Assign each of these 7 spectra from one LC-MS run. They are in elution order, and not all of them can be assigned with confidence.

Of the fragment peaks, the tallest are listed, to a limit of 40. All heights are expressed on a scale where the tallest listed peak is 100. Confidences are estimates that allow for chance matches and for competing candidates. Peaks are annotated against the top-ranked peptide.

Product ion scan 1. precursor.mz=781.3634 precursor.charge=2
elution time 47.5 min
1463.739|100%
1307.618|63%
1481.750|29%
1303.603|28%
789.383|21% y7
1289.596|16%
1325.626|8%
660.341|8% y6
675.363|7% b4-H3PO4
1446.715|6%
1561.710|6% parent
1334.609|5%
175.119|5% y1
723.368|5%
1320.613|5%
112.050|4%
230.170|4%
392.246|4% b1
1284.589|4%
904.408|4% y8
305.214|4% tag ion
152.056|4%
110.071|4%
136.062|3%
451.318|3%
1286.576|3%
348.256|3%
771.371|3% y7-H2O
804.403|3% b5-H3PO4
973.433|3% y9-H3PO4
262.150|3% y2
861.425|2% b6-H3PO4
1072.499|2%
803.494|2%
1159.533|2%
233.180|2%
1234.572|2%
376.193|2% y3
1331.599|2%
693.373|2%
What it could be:
1. [TMTpro]-SVS[Phospho]N[Deamidated]EGLNNSR (confidence 75%)

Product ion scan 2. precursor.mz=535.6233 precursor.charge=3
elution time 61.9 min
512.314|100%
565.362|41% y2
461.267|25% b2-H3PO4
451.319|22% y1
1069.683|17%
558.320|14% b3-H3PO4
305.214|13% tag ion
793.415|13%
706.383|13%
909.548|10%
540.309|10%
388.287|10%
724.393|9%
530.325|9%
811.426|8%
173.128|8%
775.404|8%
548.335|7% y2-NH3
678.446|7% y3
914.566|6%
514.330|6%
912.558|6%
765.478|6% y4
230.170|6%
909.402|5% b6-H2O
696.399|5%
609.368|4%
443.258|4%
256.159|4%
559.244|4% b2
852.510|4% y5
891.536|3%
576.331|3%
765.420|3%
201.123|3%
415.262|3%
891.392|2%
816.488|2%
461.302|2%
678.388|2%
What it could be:
1. [TMTpro]-SS[Phospho]PPSSLNK[TMTpro] (confidence 80%)
2. [TMTpro]-S[Phospho]SPPSSLNK[TMTpro] (confidence 15%)
Protein: Plasma membrane calcium-transporting ATPase 2 (Atp2b2, P11506) | Protein positions: 1200-1208 | Protein's organism: Rattus norvegicus

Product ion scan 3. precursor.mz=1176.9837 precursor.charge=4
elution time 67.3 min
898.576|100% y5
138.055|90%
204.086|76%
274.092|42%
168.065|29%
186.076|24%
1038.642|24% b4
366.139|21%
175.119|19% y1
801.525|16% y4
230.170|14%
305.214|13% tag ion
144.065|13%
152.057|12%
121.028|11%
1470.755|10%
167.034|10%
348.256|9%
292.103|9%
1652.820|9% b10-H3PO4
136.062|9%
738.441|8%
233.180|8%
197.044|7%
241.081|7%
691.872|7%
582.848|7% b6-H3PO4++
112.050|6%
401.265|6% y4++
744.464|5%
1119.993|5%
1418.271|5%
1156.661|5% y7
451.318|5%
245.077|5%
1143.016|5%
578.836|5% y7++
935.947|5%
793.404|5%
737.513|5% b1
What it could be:
1. [TMTpro]-K[TMTpro]VSDGS[Phospho]EDEDEEEDEEESS[Phospho]EDS[Phospho]EDEEPPPK[TMTpro]R (confidence 30%)
2. [TMTpro]-K[TMTpro]VSDGS[Phospho]EDEDEEEDEEES[Phospho]SEDS[Phospho]EDEEPPPK[TMTpro]R (confidence 30%)
3. [TMTpro]-K[TMTpro]VSDGS[Phospho]EDEDEEEDEEES[Phospho]S[Phospho]EDSEDEEPPPK[TMTpro]R (confidence 25%)
Protein: Heterochromatin protein 1-binding protein 3 (Hp1bp3, Q6P747) | Protein positions: 424-454 | Protein's organism: Rattus norvegicus

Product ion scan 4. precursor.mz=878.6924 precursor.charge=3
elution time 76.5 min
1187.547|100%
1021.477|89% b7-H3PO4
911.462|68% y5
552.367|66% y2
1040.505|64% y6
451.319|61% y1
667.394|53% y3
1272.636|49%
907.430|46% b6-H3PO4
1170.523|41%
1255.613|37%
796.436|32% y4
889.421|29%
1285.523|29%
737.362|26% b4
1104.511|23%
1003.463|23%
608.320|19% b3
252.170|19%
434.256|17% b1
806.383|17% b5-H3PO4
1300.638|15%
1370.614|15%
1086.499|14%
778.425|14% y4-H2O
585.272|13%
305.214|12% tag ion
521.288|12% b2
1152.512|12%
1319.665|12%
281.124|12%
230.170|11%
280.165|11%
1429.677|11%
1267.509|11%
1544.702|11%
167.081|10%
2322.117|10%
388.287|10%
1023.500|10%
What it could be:
1. [TMTpro]-ESSES[Phospho]TNT[Phospho]T[Phospho]IEDEDTK[TMTpro] (confidence 80%)
2. [TMTpro]-ESSEST[Phospho]NT[Phospho]T[Phospho]IEDEDTK[TMTpro] (confidence 15%)
Protein: Calcium/calmodulin-dependent protein kinase type II subunit alpha (Camk2a, P11275) | Protein positions: 329-344 | Protein's organism: Rattus norvegicus

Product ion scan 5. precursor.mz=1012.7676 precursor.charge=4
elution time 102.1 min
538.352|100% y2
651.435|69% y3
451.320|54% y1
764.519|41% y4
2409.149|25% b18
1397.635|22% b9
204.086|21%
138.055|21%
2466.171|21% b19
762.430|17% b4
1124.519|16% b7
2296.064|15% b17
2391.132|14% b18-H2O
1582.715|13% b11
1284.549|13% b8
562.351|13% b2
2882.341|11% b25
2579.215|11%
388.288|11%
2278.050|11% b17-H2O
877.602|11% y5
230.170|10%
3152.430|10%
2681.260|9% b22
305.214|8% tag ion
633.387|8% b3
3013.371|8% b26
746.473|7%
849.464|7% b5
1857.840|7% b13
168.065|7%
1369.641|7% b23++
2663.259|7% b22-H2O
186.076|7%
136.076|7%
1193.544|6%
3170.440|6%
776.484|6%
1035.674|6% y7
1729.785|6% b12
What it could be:
1. K[TMTpro]EAESC[Carbamidomethyl]DC[Carbamidomethyl]LQGFQLTHSLGGGTGSGMGTLLISK[TMTpro] (confidence 99%)
Bonds covered: 22 of 32

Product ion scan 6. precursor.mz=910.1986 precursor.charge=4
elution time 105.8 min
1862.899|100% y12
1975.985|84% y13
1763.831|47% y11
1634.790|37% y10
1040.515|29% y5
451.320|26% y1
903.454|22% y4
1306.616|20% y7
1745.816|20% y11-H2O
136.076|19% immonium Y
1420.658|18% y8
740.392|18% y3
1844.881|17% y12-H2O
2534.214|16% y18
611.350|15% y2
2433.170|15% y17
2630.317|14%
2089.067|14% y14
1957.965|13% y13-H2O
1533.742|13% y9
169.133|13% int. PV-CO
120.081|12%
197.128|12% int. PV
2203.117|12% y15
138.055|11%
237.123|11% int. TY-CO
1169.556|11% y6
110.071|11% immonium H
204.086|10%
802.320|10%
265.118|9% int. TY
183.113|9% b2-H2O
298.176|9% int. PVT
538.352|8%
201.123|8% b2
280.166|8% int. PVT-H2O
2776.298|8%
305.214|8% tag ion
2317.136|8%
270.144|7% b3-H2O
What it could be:
1. LSSPVTYIDQTDDNIIVETLNHEHYEC[Carbamidomethyl]K[TMTpro] (confidence 99%)
Bonds covered: 18 of 27 | Protein: Amine oxidase [flavin-containing] A (Maoa, P21396) | Protein positions: 240-267 | Protein's organism: Rattus norvegicus

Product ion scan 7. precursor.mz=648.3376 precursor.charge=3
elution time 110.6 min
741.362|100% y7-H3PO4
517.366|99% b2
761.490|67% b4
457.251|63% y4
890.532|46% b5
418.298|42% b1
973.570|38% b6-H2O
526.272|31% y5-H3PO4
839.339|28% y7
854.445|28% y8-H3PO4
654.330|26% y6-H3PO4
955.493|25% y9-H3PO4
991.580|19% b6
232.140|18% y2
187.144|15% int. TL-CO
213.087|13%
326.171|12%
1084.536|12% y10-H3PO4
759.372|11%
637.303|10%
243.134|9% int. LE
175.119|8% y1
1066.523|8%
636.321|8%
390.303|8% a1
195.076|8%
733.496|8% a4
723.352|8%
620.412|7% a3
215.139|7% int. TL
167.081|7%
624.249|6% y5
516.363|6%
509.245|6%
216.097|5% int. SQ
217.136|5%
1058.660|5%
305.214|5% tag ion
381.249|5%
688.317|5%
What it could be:
1. [TMTpro]-LVMLETLSQS[Phospho]PQGR (confidence 99%)
Bonds covered: 10 of 13 | Protein: Poly(rC) binding protein 1 (Pcbp1, A0A8I6AH91) | Protein positions: 164-177 | Protein's organism: Rattus norvegicus

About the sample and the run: Taxonomy: Rattus norvegicus. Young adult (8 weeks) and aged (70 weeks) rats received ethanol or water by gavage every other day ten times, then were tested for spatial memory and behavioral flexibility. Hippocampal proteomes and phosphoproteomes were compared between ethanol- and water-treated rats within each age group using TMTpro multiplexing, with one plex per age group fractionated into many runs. The sample: material: hippocampus; time: aged (70 weeks old at start); extract: phosphopeptide enrichment; tmt mix: ethanol gavage and water gavage rats; fraction: 11. Peptides were generated by digestion with trypsin. Note that the instrument was Q Exactive HF.